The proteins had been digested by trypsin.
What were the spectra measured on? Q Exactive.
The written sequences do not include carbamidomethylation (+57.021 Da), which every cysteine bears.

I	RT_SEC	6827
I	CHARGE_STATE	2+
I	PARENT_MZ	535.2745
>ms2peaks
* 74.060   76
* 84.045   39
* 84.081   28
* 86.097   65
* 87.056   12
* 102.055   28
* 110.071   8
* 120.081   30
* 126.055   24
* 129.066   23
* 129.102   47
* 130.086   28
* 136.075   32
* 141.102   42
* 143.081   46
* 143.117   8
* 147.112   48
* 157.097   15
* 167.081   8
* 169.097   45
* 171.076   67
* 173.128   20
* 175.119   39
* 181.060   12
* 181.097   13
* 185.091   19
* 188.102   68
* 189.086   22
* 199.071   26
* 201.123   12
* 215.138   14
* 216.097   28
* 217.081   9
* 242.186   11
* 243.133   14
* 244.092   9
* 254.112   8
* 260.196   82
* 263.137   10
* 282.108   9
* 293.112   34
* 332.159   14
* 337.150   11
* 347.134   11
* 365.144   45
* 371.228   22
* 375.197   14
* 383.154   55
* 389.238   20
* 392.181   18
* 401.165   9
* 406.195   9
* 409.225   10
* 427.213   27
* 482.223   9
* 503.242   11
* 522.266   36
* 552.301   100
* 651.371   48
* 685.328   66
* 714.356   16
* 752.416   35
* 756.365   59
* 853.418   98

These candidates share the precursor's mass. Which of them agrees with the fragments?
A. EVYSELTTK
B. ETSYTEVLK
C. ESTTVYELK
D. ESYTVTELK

The answer is C, ESTTVYELK. b and y ion matches: 2 for A, 3 for B, 7 for C and 4 for D.

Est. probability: 99%
Fragment matches: T immonium (74.06); E-H2O immonium (84.05); K-NH3 immonium (84.08); L/I immonium (86.10); a1 (102.06); y1-H2O (129.10); y1-NH3 (130.09); Y immonium (136.08); y1 (147.11); a2 (189.09); b2-H2O (199.07); b2 (217.08); y2-H2O (242.19); y2 (260.20); y3-H2O (371.23); y3 (389.24); int(VYE) (392.18); b4-H2O (401.17); int(YEL) (406.20); y4 (552.30); y5 (651.37); y6 (752.42)
Likely interfering peptide: NTPAYFAER (2+, m/z 534.76): y1 (175.12); b2 (216.10); y3 (375.20); y4 (522.27); y5 (685.33); y6 (756.37); y7 (853.42)